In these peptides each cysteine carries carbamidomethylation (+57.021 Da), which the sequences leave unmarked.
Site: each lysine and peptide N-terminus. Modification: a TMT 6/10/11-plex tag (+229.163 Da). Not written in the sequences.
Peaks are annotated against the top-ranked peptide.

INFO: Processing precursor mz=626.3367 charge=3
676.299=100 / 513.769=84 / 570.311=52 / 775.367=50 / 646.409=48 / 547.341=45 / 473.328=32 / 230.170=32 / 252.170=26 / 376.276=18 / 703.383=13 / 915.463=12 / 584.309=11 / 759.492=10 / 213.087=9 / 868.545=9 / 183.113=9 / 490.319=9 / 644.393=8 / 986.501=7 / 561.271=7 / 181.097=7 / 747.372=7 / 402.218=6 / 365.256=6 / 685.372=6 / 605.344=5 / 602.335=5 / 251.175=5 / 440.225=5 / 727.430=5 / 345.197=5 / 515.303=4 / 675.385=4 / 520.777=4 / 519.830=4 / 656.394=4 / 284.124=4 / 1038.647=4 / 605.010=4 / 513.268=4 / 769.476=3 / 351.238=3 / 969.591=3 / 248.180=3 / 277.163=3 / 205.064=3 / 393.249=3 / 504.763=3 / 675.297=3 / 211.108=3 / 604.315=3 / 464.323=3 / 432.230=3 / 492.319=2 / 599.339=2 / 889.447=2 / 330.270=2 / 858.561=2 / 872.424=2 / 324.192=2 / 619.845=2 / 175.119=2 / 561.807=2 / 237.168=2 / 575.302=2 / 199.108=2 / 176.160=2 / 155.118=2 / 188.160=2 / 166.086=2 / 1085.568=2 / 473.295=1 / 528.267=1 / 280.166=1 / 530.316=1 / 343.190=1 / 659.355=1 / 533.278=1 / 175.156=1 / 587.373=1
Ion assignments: 376.276 is y(1), 490.319 is y(2), 547.341 is y(3), 646.409 is y(4), 759.492 is y(5), 858.561 is y(6), 345.197 is b(1), 432.230 is b(2), 561.271 is b(3), 676.299 is b(4), 775.367 is b(5), 872.424 is b(6), 473.295 is y(2)-NH3, 530.316 is y(3)-NH3, 1038.647 is y(8)-CH4SO, 533.278 is a(3), 747.372 is a(5), 605.010 is prec-CH4SO+++, 230.170 is tag ion, 605.344 is prec-CH4SO+++ isotope
Suggested sequence: DSEDVPM[Oxidation]VLVGNK - fairly confident
PTMs: oxidation on M7; Chemical formula: C75[13C]8H139N17[15N]2O27S; Precursor mass error: -7.2 ppm; Cleavages seen: 12 of 12; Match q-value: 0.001; Protein: GTPase KRas (KRAS, P01116); Residues: 105-117; Residues the ladder does not order: none

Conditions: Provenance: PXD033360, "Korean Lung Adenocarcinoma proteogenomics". Derived from Homo sapiens. Experimental condition: material: lung tissue; clinical group: never-smoker lung adenocarcinoma without EGFR or ALK alteration; extract: tryptic peptides, high-pH reversed-phase fraction, global proteome; fraction: 11. Digestion: trypsin. Note that the data were acquired on Q Exactive with HCD fragmentation.